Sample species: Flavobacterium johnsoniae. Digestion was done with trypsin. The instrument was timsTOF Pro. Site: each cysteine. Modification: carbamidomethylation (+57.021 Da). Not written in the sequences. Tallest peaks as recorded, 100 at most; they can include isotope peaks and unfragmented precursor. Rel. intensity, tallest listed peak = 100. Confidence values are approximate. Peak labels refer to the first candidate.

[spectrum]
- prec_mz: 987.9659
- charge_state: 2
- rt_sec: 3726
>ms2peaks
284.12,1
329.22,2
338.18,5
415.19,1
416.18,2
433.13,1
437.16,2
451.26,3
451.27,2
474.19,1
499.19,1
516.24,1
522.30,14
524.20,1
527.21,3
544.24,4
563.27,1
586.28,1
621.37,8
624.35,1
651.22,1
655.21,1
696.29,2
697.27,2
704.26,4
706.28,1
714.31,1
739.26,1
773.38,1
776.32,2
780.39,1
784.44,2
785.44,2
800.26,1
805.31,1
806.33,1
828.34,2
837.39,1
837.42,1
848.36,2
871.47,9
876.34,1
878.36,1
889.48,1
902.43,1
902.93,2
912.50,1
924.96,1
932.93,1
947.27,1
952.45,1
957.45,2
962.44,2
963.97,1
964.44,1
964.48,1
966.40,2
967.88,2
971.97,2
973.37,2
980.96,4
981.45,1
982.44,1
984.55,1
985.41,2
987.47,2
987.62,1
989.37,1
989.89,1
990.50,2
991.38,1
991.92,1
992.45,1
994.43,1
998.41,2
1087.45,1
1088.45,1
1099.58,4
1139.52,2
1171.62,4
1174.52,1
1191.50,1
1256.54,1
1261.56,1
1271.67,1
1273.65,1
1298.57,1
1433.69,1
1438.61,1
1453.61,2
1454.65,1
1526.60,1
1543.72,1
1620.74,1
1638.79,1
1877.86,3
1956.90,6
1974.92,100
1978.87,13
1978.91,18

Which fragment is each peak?
b3-H2O at 284.12 | y2 at 338.18 | b4 at 416.18 | y3 at 451.26 | a5 at 516.24 | y4 at 522.30 | b5-NH3 at 527.21 | b5 at 544.24 | y5 at 621.37 | b6 at 704.26 | y13 2+ at 780.39 | y6 at 784.44 | b7 at 805.31 | y14 2+ at 837.39 | a8 at 848.36 | y7 at 871.47 | b8 at 876.34 | y16 2+ at 952.45 | b9-H2O at 973.37 | y8 at 984.55 | b9 at 991.38 | b10-NH3 at 1087.45 | b10-NH3 isotope at 1088.45 | y9 at 1099.58 | b11 at 1191.50 | y11 at 1271.67 | b13 at 1453.61 | b15-NH3 at 1620.74 | parent at 1974.92

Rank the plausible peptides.
1. ATENQCTADLSYVAIYR (0.99)

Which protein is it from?
Uncharacterized protein (SAMN05444388_11390, A0A1M5UBV6), residues 46 to 62.